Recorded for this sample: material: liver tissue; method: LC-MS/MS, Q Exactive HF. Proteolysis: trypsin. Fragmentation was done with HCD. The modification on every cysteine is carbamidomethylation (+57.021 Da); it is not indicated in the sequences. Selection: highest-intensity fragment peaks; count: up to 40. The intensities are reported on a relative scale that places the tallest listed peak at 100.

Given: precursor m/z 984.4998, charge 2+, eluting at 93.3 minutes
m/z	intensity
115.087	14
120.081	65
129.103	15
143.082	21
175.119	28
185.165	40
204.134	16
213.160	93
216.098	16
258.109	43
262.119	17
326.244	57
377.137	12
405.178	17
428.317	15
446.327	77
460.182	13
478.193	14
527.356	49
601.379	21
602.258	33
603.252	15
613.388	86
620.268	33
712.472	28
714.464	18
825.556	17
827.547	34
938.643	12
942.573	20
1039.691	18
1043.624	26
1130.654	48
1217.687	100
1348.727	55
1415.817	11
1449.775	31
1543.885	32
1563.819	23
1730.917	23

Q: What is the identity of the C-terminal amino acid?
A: The residue is arginine (R).

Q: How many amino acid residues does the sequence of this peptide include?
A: Peptide length = 17 residues.

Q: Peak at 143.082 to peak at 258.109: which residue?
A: The residue matching the gap of 115.027 is aspartate (D), residue mass 115.027.

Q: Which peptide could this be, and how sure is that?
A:
- (+43.01)-VDFNTMSSTDLLNALKR, 99%

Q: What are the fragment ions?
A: 115.087: a1+, 120.081: F immonium, 143.082: b1+, 175.119: y1+, 216.098: internal-NT, 258.109: b2+, 262.119: internal-FN, 405.178: b3+, 478.193: internal-DFNT, 601.379: y5+, 602.258: b5-H2O+, 620.268: b5+, 714.464: y6+, 827.547: y7+, 942.573: y8+, 1043.624: y9+, 1130.654: y10+, 1217.687: y11+, 1348.727: y12+, 1449.775: y13+, 1563.819: y14+

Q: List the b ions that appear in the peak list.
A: b1, b2, b3 and b5.

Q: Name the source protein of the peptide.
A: UDP-glucuronosyltransferase 2B7 (UGT2B7, P16662), residues 415 to 431.

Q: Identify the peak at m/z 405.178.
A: The peak at m/z 405.178 is b3+: the first 3 residues (VDF), charge 1+.